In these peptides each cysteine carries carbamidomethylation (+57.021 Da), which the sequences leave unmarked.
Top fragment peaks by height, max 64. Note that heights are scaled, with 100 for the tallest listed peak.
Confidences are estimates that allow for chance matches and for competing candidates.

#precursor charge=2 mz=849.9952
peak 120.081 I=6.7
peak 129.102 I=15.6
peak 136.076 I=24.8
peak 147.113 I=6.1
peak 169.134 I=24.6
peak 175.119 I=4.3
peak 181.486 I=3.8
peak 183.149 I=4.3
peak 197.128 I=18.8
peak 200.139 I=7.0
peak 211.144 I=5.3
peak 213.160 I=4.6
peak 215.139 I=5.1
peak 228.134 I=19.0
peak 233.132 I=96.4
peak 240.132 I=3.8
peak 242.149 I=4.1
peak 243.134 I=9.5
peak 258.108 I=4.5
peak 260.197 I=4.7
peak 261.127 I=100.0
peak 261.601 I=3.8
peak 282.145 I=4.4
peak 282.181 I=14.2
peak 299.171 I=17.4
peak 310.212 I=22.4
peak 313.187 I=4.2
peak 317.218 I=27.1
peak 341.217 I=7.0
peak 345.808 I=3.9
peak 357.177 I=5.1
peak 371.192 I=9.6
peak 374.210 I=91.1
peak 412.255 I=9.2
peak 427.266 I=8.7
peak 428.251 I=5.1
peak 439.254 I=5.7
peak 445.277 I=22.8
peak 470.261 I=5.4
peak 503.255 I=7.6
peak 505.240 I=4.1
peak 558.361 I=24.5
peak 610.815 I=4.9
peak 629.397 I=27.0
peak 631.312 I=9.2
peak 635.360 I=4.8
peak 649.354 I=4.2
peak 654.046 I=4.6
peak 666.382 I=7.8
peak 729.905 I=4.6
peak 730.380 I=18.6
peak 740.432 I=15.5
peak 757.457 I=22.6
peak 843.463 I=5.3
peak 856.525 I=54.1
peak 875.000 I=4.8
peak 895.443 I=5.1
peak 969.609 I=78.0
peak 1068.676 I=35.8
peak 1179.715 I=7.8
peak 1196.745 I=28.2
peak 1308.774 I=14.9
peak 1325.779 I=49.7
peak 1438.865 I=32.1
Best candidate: none found
Observed mass: 1697.976 Da

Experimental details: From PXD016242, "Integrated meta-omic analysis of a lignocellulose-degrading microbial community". The sample: organism: SEM1b microbial consortium (Ruminiclostridium thermocellum, Coprothermobacter proteolyticus, Methanothermobacter thermautotrophicus and others); material: cells from culture; medium: spruce cellulose medium; time: 13 h. Protease for the digest: trypsin. Mass spectrometer: Q Exactive. Fragmentation method: HCD.